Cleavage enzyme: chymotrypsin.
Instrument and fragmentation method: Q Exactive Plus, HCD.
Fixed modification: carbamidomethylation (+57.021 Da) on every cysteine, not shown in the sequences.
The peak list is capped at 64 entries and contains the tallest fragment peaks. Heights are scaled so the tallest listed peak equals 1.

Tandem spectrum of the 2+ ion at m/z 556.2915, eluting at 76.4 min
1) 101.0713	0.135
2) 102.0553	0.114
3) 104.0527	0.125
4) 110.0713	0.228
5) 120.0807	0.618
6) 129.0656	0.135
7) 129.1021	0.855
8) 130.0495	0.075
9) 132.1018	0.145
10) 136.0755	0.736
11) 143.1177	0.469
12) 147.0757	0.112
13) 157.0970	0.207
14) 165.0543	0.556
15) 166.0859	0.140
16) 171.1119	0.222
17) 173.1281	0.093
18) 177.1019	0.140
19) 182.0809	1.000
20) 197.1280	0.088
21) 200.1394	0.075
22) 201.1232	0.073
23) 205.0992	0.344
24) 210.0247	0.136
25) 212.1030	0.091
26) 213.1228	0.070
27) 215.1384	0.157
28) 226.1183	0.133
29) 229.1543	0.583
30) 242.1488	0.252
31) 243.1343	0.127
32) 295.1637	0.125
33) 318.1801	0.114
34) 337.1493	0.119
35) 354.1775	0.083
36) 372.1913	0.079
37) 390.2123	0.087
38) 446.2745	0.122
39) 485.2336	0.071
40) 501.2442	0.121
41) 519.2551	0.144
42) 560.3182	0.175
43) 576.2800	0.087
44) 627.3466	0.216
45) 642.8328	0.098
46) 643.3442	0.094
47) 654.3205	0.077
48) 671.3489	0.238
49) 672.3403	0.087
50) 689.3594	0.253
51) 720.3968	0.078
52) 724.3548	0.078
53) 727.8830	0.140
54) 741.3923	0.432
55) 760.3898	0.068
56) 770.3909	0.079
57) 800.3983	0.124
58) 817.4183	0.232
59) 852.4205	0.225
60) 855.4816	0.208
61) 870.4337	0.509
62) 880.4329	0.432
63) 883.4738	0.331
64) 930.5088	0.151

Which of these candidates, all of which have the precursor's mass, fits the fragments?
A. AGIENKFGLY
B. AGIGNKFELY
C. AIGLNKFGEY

Select A (AGIENKFGLY).

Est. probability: 99%
Marked peaks: 101.0713: a2 | 102.0553: imm(E) | 120.0807: imm(F) | 129.0656: b2 | 136.0755: imm(Y) | 182.0809: y1 | 242.1488: b3 | 295.1637: y2 | 318.1801: internal FGL | 372.1913: b7-NH3^2 | 390.2123: internal NKF | 446.2745: internal KFGL | 485.2336: b5 | 519.2551: internal ENKF | 627.3466: y5 | 741.3923: y6 | 760.3898: b7 | 800.3983: b8-NH3 | 817.4183: b8 | 852.4205: y7-H2O | 870.4337: y7 | 930.5088: b9